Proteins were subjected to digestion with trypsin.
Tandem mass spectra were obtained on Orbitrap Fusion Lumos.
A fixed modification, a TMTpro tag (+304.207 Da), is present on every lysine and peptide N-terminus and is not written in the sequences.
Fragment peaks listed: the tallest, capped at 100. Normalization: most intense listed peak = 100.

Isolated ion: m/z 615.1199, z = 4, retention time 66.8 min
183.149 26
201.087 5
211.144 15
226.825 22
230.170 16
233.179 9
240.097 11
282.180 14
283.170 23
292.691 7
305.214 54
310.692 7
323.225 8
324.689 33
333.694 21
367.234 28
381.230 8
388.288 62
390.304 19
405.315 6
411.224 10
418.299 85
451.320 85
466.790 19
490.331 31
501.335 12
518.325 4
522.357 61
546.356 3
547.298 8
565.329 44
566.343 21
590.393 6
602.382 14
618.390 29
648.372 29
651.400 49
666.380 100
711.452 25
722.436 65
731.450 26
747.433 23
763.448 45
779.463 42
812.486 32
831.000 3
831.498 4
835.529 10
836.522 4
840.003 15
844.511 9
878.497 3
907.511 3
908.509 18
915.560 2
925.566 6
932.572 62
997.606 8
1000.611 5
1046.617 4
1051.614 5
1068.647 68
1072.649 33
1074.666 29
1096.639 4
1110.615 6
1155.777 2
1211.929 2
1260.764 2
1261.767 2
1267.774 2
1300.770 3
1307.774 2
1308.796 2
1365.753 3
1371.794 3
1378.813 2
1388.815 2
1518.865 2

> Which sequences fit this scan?
LM(+15.99)TLEQGKPLAEAK (prob. 99%)

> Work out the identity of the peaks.
- 183.149: internal-PL-CO
- 201.087: internal-AE
- 211.144: internal-PL
- 282.180: internal-PLA
- 305.214: tag ion
- 390.304: a1
- 411.224: internal-PLAE
- 418.299: b1
- 451.320: y1
- 466.790: y6++
- 490.331: internal-GK
- 501.335: b2-CH4SO
- 522.357: y2
- 565.329: b2
- 602.382: b3-CH4SO
- 618.390: internal-QGK
- 648.372: b3-H2O
- 651.400: y3
- 666.380: b3
- 711.452: y8++
- 722.436: y4
- 747.433: internal-EQGK
- 763.448: b8++
- 779.463: b4
- 831.000: y10-H2O++
- 831.498: y10-H2O++ isotope
- 835.529: y5
- 840.003: y10++
- 844.511: b5-CH4SO
- 908.509: b5
- 932.572: y6